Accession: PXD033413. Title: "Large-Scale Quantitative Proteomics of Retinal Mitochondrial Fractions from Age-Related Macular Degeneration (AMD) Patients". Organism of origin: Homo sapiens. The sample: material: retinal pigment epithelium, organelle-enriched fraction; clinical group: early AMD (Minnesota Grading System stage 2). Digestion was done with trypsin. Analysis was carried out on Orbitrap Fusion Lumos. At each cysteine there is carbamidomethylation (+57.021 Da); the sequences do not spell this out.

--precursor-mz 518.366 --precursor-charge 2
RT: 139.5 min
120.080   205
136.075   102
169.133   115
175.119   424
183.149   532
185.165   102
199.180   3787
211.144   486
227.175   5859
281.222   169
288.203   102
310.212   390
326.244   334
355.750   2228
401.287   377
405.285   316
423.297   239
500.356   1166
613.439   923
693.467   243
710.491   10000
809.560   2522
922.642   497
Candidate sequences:
* ILVPLVLLR - 99%
Modifications: none | Bonds covered: 8 of 8 | Neutral mass: 1034.717 Da | Stretches of unproven order: none
Peaks accounted for:
175.119,y1
183.149,internal PL-CO
199.180,a2
211.144,internal PL
227.175,b2
288.203,y2
310.212,internal LVP
326.244,b3
355.750,y6 2+
401.287,y3
405.285,y7 2+
423.297,b4
500.356,y4
613.439,y5
693.467,y6-NH3
710.491,y6
809.560,y7
922.642,y8